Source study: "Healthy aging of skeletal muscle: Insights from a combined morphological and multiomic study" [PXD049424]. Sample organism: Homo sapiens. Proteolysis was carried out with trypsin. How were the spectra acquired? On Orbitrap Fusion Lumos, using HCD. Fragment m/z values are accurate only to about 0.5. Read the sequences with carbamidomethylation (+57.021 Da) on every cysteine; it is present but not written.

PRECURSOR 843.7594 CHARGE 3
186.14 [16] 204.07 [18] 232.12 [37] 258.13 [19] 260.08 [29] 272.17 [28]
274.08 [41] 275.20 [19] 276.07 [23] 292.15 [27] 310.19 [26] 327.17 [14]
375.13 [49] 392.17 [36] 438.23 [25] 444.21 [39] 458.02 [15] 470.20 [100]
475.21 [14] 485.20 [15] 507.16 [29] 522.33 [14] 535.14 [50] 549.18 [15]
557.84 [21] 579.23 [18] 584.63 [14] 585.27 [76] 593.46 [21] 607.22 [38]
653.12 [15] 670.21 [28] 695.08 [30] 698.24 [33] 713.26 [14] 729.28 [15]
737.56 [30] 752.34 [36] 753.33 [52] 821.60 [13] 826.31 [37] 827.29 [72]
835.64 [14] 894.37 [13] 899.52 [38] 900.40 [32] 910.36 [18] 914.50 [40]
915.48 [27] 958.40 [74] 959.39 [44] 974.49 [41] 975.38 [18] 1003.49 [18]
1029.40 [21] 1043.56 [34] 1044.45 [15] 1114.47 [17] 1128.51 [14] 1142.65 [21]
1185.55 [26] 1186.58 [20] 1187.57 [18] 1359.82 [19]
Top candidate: RQAEGLSEDGAAMAVEPTQIQLSK
Chance of being right: 90%
Not ruled out: -
PTMs: none
Molecular formula: C105H177N31O39S
Calculated mass: 2528.2541 Da
Bond coverage: 7 of 23
Protein: Dystrophin (DMD, P11532)
Location: 1931-1954
Organism: Homo sapiens
Residues whose order the peaks leave open: R1-E4, G5-S7, E8-A11, M13-A14, V15-E16, P17-I20, Q21-K24
Annotated peaks: 475.21 [y4], 485.20 [b4], 522.33 [b10^2+ or y9^2+], 557.84 [b11^2+], 593.46 [b12^2+], 894.37 [y17^2+], 914.50 [y8], 915.48 [y8 13C], 1043.56 [y9 or b10], 1114.47 [b11], 1142.65 [y10], 1185.55 [b12], 1186.58 [b12 13C]